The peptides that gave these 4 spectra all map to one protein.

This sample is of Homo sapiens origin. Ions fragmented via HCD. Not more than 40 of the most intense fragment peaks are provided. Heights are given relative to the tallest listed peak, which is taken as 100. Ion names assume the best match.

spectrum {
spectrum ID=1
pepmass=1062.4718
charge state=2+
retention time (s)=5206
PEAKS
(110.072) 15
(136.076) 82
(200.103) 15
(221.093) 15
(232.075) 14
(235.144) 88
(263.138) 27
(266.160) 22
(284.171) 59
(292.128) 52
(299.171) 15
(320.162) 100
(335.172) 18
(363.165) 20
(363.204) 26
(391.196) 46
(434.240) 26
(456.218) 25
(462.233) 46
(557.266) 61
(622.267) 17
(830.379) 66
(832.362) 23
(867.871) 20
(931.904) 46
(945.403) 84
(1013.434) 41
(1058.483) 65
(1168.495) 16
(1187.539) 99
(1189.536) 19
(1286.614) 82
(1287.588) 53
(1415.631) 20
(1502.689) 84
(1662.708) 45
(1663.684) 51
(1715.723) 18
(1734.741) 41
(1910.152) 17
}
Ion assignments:
  284.171 y2
  456.218 y4
  557.266 y5
  830.379 y7
  945.403 y8
  1058.483 y9
  1187.539 y10
  1286.614 y11
  1415.631 y12
  1502.689 y13
  1662.708 y14
  263.138 b2
  320.162 b3
  391.196 b4
  462.233 b5
  622.267 b6
  266.160 y2-H2O
  1715.723 y15-H2O
  235.144 a2
  363.204 a4
  434.240 a5
  200.103 int(GAA)
  221.093 int(YG)
  232.075 int(AC[Carbamidomethyl])
  292.128 int(YGA)
  363.165 int(YGAA)
  110.072 H immonium
  136.076 Y immonium
Peptide candidates:
1. VYGAAC[Carbamidomethyl]SEVEIDC[Carbamidomethyl]LTGDHK, high

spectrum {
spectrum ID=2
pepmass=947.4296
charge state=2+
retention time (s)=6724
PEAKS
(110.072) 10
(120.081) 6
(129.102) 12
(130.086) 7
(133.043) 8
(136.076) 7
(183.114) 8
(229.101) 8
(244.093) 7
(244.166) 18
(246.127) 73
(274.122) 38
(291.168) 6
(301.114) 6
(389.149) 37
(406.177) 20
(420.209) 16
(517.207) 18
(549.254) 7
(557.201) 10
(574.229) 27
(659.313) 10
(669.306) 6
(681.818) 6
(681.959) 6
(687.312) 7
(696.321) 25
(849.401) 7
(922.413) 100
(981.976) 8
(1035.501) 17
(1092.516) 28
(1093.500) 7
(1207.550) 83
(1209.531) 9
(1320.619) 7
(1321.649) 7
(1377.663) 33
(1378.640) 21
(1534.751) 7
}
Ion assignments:
  291.168 y3
  420.209 y4
  549.254 y5
  696.321 y6
  922.413 y8
  1035.501 y9
  1092.516 y10
  1207.550 y11
  1320.619 y12
  1377.663 y13
  274.122 b2
  389.149 b3
  517.207 b4
  574.229 b5
  687.312 b6
  129.102 y1-H2O
  130.086 y1-NH3
  557.201 b5-NH3
  669.306 b6-H2O
  133.043 a1
  246.127 a2
  659.313 a6
  244.093 int(DQ)
  301.114 int(DQG)
  120.081 F immonium
Peptide candidates:
1. C[Carbamidomethyl]LDQGIN[Deamidated]GLPEFEEGSK, high

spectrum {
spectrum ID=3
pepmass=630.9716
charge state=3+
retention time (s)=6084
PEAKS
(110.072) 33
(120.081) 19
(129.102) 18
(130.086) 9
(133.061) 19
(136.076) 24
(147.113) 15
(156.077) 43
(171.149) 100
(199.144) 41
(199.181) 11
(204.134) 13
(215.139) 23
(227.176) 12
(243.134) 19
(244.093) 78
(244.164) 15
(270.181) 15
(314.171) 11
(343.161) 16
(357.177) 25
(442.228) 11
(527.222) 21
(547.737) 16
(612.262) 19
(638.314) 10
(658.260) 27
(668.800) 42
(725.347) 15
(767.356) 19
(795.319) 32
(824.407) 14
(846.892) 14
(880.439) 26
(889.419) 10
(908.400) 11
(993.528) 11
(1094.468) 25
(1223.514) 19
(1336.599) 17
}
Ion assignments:
  156.077 y1
  527.222 y5
  658.260 y6
  795.319 y7
  908.400 y8
  1094.468 y10
  547.737 y10++
  1223.514 y11
  612.262 y11++
  1336.599 y12
  668.800 y12++
  725.347 y13++
  846.892 y15++
  199.144 b2
  314.171 b3
  442.228 b4
  171.149 a2
  199.181 int(IL-CO)
  215.139 int(LE-CO)
  227.176 int(IL)
  243.134 int(LE)
  244.093 int(DQ)
  343.161 int(VDQ)
  357.177 int(DQI)
  110.072 H immonium
Peptide candidates:
1. VVDQILEGEIHMGGQEH, high

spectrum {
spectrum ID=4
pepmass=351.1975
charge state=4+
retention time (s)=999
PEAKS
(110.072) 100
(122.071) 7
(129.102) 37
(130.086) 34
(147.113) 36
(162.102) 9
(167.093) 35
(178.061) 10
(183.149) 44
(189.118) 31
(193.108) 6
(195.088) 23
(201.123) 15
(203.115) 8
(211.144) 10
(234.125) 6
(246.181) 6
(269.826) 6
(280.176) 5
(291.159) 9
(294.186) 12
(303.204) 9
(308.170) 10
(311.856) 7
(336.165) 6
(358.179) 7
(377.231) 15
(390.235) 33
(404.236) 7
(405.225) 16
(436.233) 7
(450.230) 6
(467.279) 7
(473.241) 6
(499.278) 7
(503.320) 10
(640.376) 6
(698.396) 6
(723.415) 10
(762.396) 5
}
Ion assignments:
  147.113 y1
  246.181 y2
  303.204 y3
  390.235 y4
  503.320 y5
  640.376 y6
  499.278 y9++
  211.144 b2
  405.225 b4
  203.115 b4++
  762.396 b7
  450.230 b8++
  129.102 y1-H2O
  130.086 y1-NH3
  723.415 y7-CH4SO
  467.279 y9-CH4SO++
  698.396 b7-CH4SO
  183.149 a2
  377.231 a4
  167.093 int(GH-CO)
  195.088 int(GH)
  201.123 int(LS)
  308.170 int(IGH)
  358.179 int(PIM[Oxidation])
  110.072 H immonium
Peptide candidates:
1. PIGHPIM[Oxidation]HLSGVK, high

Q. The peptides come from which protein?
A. Aldehyde oxidase (AOX1, Q06278).

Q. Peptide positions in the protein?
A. CLDQGINGLPEFEEGSK (180-196), PIGHPIMHLSGVK (579-591), VVDQILEGEIHMGGQEH (734-750), VYGAACSEVEIDCLTGDHK (1163-1181).

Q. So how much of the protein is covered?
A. 66/1338 residues (5%).